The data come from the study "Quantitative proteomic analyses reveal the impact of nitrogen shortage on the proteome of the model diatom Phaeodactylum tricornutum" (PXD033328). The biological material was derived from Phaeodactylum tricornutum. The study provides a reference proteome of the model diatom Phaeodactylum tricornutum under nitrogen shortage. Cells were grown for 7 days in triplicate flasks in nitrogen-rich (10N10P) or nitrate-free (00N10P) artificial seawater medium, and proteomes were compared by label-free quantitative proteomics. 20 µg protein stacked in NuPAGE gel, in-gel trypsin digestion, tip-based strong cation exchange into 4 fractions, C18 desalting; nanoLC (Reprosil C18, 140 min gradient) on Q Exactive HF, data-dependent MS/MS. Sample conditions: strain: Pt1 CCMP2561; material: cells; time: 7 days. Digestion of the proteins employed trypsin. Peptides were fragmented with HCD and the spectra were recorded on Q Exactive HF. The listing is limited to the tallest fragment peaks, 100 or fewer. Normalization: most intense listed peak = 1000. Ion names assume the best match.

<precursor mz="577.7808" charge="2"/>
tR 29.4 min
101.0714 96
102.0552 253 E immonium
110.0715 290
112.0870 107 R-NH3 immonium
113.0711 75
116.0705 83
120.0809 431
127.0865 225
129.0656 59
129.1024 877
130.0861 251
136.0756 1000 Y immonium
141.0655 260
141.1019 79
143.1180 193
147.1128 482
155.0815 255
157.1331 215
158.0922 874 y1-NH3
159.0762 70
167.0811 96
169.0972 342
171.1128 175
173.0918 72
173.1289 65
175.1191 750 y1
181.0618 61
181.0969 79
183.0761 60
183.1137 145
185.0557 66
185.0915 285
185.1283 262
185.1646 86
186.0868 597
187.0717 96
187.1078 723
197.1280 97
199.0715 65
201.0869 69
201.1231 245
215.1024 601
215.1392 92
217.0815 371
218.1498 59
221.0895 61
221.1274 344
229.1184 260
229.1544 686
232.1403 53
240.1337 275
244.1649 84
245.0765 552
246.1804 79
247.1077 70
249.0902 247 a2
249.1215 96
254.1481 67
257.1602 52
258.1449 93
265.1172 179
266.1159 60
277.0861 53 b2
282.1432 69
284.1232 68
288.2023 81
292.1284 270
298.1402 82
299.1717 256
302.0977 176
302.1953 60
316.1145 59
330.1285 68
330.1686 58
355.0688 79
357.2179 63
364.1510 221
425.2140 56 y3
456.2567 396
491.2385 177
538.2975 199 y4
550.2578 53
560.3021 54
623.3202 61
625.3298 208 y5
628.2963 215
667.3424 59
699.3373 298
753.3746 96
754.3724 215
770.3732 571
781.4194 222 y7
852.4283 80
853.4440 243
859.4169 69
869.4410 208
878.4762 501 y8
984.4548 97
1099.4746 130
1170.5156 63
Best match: M(+15.99)EPGVSLYSR (confidence 99%)
Monoisotopic mass: 1153.5438 Da
Precursor error: +2.8 ppm
Cleavages seen: 6 of 9
Source protein: Heat shock protein 90 (PTTT1_LOCUS43166, A0A8J9X8K3)
Location: 375-384
Order not shown by the fragments: M1-E2, G4-V5, Y8-S9